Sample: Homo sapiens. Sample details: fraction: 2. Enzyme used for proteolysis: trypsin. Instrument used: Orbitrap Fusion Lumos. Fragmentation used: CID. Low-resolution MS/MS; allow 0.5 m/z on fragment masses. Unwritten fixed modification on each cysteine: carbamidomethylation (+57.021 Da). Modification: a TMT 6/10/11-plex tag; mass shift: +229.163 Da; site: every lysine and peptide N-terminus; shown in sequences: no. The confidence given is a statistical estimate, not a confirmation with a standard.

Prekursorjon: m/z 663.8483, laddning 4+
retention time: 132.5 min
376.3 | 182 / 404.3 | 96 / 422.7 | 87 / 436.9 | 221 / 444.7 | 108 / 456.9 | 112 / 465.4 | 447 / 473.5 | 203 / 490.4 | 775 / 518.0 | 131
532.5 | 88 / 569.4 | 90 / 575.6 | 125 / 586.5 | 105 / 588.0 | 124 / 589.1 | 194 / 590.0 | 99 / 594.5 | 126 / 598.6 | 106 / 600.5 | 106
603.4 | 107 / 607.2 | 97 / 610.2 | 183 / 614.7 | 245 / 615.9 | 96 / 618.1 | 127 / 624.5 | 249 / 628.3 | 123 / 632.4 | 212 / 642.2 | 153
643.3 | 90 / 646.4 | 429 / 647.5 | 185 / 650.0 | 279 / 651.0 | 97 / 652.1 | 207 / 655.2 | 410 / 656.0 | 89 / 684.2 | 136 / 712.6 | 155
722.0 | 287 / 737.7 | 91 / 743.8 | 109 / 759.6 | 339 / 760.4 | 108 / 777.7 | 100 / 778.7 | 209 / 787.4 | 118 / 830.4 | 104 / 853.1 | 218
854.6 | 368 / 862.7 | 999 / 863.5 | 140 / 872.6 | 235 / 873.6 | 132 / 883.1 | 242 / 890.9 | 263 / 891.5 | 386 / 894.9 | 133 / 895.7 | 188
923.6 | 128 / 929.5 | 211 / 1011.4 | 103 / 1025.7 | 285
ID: GIGMGNIGPAGMGM(ox)EGIGFGINK (0.65); else GIGMGNIGPAGM(ox)GMEGIGFGINK (0.30)
Too few site-determining ions to place the modification firmly.
Protein match: Heterogeneous nuclear ribonucleoprotein M (HNRNPM, P52272)
Position in protein: 323-345
Observed mass: 2651.364 Da
Fragment ions (best match): y1 (376.3) | y2 (490.4) | y3 (603.4) | y13^2 (778.7) | y15^2 (862.7) | b6 (759.6) | b7 (872.6) | b8 (929.5) | b8^2 (465.4) | b18^2 (923.6) | b20^2 (1025.7) | b7-H2O (854.6) | b6+i (760.4) | b7+i (873.6)